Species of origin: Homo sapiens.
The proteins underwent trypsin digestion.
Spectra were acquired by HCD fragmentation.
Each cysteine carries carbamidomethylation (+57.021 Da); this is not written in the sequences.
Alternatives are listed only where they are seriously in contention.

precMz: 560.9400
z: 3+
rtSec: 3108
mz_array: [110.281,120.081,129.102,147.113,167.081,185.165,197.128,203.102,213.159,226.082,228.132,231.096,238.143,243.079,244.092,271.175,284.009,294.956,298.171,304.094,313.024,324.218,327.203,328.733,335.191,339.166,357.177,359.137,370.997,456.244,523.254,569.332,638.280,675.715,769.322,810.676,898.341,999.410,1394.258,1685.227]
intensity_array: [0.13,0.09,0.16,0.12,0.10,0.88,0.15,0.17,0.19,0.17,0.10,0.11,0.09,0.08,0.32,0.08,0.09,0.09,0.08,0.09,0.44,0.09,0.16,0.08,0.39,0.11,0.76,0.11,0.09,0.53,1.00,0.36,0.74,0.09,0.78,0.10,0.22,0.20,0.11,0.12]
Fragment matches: 147.11 y1 +K, 335.19 y3 +ST, 523.25 y5 +GM, 638.28 y6 +D, 769.32 y7 +M, 999.41 y9 +TE, 213.16 b2 +VI, 327.20 b3 +N, 456.24 b4 +Q[Deamidated], 569.33 b5 +I, 129.10 y1-18, 185.17 a2, 203.10 int(TE-28), 228.13 int(IN), 231.10 int(TE), 244.09 int(NQ[Deamidated]), 304.09 int(MDG), 357.18 int(INQ[Deamidated])
Sequence: VINQ[Deamidated]ILTEMDGMSTK, 80%; else VIN[Deamidated]QILTEMDGMSTK, 5%
Protein's organism: Homo sapiens
Observed mass: 1679.798 Da